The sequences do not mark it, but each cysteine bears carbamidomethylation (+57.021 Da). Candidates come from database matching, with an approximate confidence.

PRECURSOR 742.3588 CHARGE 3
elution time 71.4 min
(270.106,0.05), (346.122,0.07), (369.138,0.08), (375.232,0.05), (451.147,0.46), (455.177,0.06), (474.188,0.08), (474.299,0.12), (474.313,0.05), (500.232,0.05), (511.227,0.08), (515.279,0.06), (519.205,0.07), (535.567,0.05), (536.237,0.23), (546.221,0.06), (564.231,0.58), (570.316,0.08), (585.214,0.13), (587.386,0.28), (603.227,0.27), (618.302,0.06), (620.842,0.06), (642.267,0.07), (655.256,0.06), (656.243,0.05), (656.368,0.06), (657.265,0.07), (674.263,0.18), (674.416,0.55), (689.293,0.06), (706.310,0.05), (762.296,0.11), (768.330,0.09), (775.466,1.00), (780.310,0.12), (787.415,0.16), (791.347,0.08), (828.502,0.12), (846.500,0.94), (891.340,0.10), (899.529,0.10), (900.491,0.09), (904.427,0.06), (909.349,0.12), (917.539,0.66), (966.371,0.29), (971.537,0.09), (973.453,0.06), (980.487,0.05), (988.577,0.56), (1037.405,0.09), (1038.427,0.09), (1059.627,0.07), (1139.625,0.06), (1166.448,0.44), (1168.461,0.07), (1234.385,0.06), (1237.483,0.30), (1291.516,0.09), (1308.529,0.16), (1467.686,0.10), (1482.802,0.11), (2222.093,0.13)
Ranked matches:
#1 SSM[Oxidation]EISEEGAEAAAATSLVISR [very strong]
Modifications: oxidation on M3; Error: +0.7 ppm; Share of listed intensity explained: 71%; Bonds covered: 15 of 21; Neutral mass: 2224.055 Da; Order not fixed by the main ion series: S1-E4, S6-E7, I20-R22
Peak labels:
- y3, 375.232
- y4, 474.299
- y5, 587.386
- y6, 674.416
- y7, 775.466
- y8, 846.500
- y9, 917.539
- y10, 988.577
- b4, 451.147
- b5, 564.231
- b7, 780.310
- b8, 909.349
- b9, 966.371
- b10, 1037.405
- b11, 1166.448
- b12, 1237.483
- b13, 1308.529
- y8-H2O, 828.502
- y9-H2O, 899.529
- y10-NH3, 971.537
- b5-CH4SO, 500.232
- b5-H2O, 546.221
- b7-H2O, 762.296
- b8-H2O, 891.340
- a5, 536.237
- internal-SEE, 346.122

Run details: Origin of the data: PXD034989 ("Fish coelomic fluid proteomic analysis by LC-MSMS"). The sample was digested using trypsin. The instrument used was timsTOF Pro.